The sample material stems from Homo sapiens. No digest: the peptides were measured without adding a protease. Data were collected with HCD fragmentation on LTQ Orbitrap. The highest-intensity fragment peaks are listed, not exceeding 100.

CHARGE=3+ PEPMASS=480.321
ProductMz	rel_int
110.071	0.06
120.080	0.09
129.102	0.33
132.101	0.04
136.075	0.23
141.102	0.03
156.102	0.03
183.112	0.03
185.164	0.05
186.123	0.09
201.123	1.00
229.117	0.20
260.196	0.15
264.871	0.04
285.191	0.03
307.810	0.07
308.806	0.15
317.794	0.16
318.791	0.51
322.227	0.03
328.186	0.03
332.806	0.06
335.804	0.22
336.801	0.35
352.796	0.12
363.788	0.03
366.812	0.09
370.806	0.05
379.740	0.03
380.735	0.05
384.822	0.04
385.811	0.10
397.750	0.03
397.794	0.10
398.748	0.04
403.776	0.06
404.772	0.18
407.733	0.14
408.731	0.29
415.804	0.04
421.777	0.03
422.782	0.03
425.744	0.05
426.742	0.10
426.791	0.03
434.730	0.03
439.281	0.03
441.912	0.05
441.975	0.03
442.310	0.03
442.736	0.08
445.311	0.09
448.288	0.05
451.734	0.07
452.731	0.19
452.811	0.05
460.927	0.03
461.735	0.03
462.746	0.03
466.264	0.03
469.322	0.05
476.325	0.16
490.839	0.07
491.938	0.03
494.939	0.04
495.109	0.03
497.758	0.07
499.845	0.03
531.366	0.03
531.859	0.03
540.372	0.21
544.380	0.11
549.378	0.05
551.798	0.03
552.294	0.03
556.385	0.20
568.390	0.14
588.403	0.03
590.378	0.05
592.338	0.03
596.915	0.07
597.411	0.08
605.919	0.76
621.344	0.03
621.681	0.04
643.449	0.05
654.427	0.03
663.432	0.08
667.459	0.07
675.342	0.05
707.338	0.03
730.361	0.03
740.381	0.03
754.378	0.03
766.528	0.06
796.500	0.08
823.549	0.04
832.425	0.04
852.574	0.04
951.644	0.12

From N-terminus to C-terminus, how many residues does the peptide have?
13 amino acid residues.

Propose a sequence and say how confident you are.
DIVIRAKVVGKKL
Match confidence: confident, 99%

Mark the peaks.
  132.101 y(1)
  201.123 a(2)
  229.117 b(2)
  260.196 y(2)
  285.191 internal VGK
  322.227 y(6)^2+
  328.186 b(3)
  439.281 b(8)-H2O^2+
  441.975 y(12)^3+
  442.310 y(12)^3+ isotope
  445.311 y(4)
  448.288 b(8)^2+
  469.322 internal IRAK
  499.845 y(9)^2+
  544.380 y(5)
  556.385 y(10)^2+
  590.378 b(11)^2+
  597.411 y(11)-NH3^2+
  605.919 y(11)^2+
  643.449 y(6)
  654.427 b(12)^2+
  796.500 b(7)